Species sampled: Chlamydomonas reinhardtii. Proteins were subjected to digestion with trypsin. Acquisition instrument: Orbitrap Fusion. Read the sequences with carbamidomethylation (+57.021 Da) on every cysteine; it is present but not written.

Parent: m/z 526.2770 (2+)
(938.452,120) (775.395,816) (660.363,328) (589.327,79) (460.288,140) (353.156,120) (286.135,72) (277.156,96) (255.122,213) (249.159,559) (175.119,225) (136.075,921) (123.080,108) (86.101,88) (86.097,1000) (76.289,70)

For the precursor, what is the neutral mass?
The calculation (m/z − 1.00728) × 2 returns 1050.539 Da.

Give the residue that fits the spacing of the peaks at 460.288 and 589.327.
Between the peaks lies a gap of 129.039, matching glutamate (E), for which the residue mass is 129.043.

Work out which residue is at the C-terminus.
R = arginine.

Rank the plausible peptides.
LYDAEATLR 99%

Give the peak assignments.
[(86.097, "imm(L/I)"), (136.075, "imm(Y)"), (775.395, "y7"), (249.159, "a2"), (660.363, "y6"), (175.119, "y1"), (460.288, "y4"), (938.452, "y8"), (277.156, "b2"), (589.327, "y5")]

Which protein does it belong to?
Glucosidase 2 subunit beta (CHLRE_17g725350v5, A0A2K3CQK9), residues 430 to 438.

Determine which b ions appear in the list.
b2.

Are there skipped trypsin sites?
Zero missed sites.

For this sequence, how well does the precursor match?
The calculated m/z comes out at 526.2746, for an error of +4.6 ppm.